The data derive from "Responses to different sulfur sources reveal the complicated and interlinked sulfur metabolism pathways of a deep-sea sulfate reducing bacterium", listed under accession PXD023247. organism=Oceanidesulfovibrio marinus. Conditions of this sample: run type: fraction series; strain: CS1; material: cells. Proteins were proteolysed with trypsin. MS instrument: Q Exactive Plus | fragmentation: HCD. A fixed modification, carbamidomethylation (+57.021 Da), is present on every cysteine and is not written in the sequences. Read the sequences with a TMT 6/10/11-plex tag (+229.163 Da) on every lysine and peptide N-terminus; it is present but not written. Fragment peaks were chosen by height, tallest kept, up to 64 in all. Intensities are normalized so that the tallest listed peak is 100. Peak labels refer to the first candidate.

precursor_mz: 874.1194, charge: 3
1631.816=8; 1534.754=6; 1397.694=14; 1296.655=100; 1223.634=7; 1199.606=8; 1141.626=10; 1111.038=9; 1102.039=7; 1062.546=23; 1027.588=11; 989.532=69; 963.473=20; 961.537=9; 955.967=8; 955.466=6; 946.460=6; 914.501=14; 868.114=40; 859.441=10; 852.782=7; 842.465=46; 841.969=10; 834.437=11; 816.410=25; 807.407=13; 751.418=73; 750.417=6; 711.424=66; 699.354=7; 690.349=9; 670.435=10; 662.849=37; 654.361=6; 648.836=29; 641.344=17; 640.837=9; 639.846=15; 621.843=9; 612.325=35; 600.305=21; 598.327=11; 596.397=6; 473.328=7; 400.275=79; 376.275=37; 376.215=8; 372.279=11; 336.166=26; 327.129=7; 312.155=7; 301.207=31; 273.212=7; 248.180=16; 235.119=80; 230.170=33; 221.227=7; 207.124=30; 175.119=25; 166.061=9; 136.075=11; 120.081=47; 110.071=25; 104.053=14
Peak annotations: 104.053 imm. M; 110.071 imm. H; 120.081 imm. F; 175.119 y1+; 207.124 internal PH-CO; 230.170 whole tag; 235.119 internal PH; 273.212 a1+; 301.207 b1+; 312.155 internal PVD; 336.166 internal PHT; 372.279 a2+; 400.275 b2+; 596.397 b4+; 600.305 y10++; 612.325 b9++; 648.836 y11++; 662.849 b10++; 690.349 y12-H2O++; 699.354 y12++; 711.424 b5+; 807.407 y14-H2O++; 816.410 y14++; 834.437 y7+; 842.465 b6+; 868.114 parent-H2O+++; 955.466 y16++; 955.967 y16++ M+1; 961.537 a7+; 963.473 y8+; 989.532 b7+; 1062.546 y9+; 1102.039 y19-H2O++; 1111.038 y19++; 1199.606 y10+; 1223.634 b9+; 1296.655 y11+; 1397.694 y12+; 1534.754 y13+; 1631.816 y14+
Proposed sequence: AVPVDMFPHTPHVECAALLMR
How sure: very high
Formula: C114[13C]4H187N30[15N]O30S3
Mass error: +1.4 ppm
Cleavages seen: 14 of 20
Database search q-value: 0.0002
Neutral mass: 2619.336 Da